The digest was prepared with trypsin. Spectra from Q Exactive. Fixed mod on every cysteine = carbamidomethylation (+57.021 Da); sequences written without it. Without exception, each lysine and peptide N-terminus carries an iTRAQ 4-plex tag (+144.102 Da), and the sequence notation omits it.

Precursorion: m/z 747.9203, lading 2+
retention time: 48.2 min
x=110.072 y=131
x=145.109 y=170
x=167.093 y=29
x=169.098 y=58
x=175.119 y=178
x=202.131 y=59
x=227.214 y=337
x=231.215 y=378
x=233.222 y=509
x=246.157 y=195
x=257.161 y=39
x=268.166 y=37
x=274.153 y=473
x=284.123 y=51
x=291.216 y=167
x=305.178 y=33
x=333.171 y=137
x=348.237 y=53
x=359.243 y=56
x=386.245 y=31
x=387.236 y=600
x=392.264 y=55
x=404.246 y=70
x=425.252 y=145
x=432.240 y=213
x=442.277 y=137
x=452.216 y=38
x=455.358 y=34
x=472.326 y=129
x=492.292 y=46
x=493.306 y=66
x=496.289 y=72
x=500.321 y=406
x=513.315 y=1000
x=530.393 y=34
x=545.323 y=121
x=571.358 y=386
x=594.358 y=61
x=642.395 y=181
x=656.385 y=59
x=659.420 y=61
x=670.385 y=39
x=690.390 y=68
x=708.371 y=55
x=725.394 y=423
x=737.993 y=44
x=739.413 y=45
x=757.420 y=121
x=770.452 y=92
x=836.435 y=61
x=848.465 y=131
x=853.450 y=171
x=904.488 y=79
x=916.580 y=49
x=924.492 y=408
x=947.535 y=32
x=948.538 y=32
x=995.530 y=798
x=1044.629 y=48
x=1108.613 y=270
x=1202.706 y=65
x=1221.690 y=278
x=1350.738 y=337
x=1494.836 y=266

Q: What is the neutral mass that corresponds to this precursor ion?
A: First m/z − 1.00728, then × 2: 1493.826 Da.

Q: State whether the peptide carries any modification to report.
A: No reportable modification.

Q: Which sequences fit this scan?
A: ELIAAQPDAPAVR (0.99)

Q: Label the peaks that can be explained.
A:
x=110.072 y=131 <?>
x=145.109 y=170 <cleaved tag>
x=167.093 y=29 <?>
x=169.098 y=58 <internal AP>
x=175.119 y=178 <y1>
x=202.131 y=59 <?>
x=227.214 y=337 <?>
x=231.215 y=378 <?>
x=233.222 y=509 <?>
x=246.157 y=195 <a1>
x=257.161 y=39 <y2-NH3>
x=268.166 y=37 <internal PAV>
x=274.153 y=473 <b1>
x=284.123 y=51 <internal PDA>
x=291.216 y=167 <?>
x=305.178 y=33 <?>
x=333.171 y=137 <?>
x=348.237 y=53 <?>
x=359.243 y=56 <a2>
x=386.245 y=31 <?>
x=387.236 y=600 <b2>
x=392.264 y=55 <?>
x=404.246 y=70 <?>
x=425.252 y=145 <y4-NH3>
x=432.240 y=213 <?>
x=442.277 y=137 <y4>
x=452.216 y=38 <internal PDAPA>
x=455.358 y=34 <?>
x=472.326 y=129 <a3>
x=492.292 y=46 <?>
x=493.306 y=66 <?>
x=496.289 y=72 <y5-NH3>
x=500.321 y=406 <b3>
x=513.315 y=1000 <y5>
x=530.393 y=34 <?>
x=545.323 y=121 <?>
x=571.358 y=386 <b4>
x=594.358 y=61 <?>
x=642.395 y=181 <b5>
x=656.385 y=59 <?>
x=659.420 y=61 <?>
x=670.385 y=39 <?>
x=690.390 y=68 <?>
x=708.371 y=55 <y7-NH3>
x=725.394 y=423 <y7>
x=737.993 y=44 <?>
x=739.413 y=45 <parent-NH3(2+)>
x=757.420 y=121 <?>
x=770.452 y=92 <b6>
x=836.435 y=61 <?>
x=848.465 y=131 <?>
x=853.450 y=171 <y8>
x=904.488 y=79 <?>
x=916.580 y=49 <?>
x=924.492 y=408 <y9>
x=947.535 y=32 <?>
x=948.538 y=32 <?>
x=995.530 y=798 <y10>
x=1044.629 y=48 <?>
x=1108.613 y=270 <y11>
x=1202.706 y=65 <?>
x=1221.690 y=278 <y12>
x=1350.738 y=337 <?>
x=1494.836 y=266 <parent>